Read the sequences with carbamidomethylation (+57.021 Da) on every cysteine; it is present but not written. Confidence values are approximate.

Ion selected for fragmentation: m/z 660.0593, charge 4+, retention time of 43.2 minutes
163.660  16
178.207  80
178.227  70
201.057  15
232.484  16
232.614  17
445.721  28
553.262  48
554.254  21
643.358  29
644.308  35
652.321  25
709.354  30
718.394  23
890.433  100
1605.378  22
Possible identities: {"HQGVMVGM[Oxidation]GQK[GG]DSYVGDEAQSKR": 0.60, "other": 0.40}
Observed mass: 2636.208 Da
Peak annotations: y8^2 445.721, b5 553.262, b6 652.321, b7 709.354, y6 718.394, y8 890.433

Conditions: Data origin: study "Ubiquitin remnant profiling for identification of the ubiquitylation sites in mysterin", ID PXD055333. Source organism: Homo sapiens. Sample conditions: strain: HEK293T; material: cells; genotype: mysterin RING finger mutant (H4014N) overexpression; extract: K-ε-GG ubiquitin remnant peptide enrichment. Digestion of the proteins employed trypsin. Recorded with HCD fragmentation (instrument: Orbitrap Fusion Lumos).